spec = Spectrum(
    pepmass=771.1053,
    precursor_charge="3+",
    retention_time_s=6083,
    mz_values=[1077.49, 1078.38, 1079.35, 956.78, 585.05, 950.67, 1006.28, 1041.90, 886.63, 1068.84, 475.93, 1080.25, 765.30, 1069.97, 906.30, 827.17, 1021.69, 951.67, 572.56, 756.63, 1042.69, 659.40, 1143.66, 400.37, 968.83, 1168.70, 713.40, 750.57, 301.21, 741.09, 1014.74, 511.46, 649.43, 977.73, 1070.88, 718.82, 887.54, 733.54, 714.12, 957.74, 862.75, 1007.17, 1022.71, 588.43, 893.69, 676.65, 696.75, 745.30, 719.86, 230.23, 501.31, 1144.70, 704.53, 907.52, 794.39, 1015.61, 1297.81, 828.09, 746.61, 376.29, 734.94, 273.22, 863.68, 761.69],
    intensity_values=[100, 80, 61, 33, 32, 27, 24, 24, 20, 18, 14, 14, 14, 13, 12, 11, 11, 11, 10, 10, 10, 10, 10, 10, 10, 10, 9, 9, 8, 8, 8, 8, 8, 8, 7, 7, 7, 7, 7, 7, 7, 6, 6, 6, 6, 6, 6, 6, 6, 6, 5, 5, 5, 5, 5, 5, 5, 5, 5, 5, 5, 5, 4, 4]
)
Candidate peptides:
1. (+229.16)-AVTSANIQEFAGC(+57.02)K(+229.16)K(+229.16), probability 0.99
PTMs: a TMT 6/10/11-plex tag on the N-terminus, carbamidomethylation on C13, a TMT 6/10/11-plex tag on K14 and a TMT 6/10/11-plex tag on K15; Error: -1.5 ppm; Matched intensity: 46%; Bond coverage: 13 of 14; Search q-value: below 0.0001; Organism: Homo sapiens; Stretches of unproven order: N6-I7
Matched peaks: {"y1": 376.29, "y2": 733.54, "y3": 893.69, "y4": 950.67, "y5": 1021.69, "y5 2+": 511.46, "y6": 1168.70, "y6 2+": 585.05, "y7": 1297.81, "y7 2+": 649.43, "y8 2+": 713.40, "y10 2+": 827.17, "y11 2+": 862.75, "y12 2+": 906.30, "y13 2+": 956.78, "y14 2+": 1006.28, "b1": 301.21, "b2": 400.37, "b3": 501.31, "b4": 588.43, "b5": 659.40, "b7": 886.63, "b8": 1014.74, "b9": 1143.66, "b9 2+": 572.56, "b14 2+": 968.83, "y8-H2O 2+": 704.53, "a1": 273.22, "y4 2+ or y8 3+": 475.93, "parent-H2O 3+": 765.30, "b7 iso1": 887.54, "y4 iso1": 951.67, "b8 iso1": 1015.61, "y5 iso1": 1022.71, "b9 iso1": 1144.70}

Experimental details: Species of origin: Homo sapiens. Cleaved with trypsin. Fragmentation by CID; spectra measured on Orbitrap Fusion. Fragment tolerance: 0.5 m/z.